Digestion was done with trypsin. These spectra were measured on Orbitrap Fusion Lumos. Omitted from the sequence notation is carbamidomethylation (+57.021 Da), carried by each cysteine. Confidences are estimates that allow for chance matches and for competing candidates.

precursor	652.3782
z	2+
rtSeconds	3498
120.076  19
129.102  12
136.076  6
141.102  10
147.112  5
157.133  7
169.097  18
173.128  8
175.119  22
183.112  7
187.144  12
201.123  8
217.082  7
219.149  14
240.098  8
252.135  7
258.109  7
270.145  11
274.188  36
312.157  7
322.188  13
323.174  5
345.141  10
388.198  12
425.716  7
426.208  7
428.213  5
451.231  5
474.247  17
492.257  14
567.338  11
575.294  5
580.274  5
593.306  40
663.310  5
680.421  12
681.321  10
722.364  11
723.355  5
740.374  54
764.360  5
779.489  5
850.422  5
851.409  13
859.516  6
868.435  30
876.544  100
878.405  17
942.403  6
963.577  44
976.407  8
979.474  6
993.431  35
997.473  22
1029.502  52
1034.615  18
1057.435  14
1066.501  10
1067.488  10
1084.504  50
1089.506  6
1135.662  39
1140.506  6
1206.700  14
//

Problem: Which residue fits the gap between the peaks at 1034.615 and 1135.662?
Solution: A residue mass of 101.048, that of threonine (T), matches the observed gap of 101.047.

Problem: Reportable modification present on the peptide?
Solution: No, there is none to report.

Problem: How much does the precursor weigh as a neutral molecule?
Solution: Neutral mass = 2 × (m/z − 1.00728) = 1302.742 Da.

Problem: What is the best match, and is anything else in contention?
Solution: PATASPVLALAHR
Confidence: 99%
Other contenders: n/a

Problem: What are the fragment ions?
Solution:
mz,ion
175.119,y1
567.338,y5
680.421,y6
779.489,y7
876.544,y8
963.577,y9
1034.615,y10
1135.662,y11
1206.700,y12
169.097,b2
270.145,b3
428.213,b5
859.516,y8-NH3
252.135,b3-H2O
323.174,b4-H2O
141.102,a2
322.188,int LAH

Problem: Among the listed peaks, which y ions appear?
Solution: y1, y5, y6, y7, y8, y9, y10, y11 and y12.

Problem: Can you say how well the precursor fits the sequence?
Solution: The computed m/z is 652.3777; the error is therefore +0.8 ppm.

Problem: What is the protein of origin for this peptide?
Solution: Cytosol aminopeptidase domain-containing protein (g.35116, A0A1B6EW45, Cuerna arida), residues 572 to 584.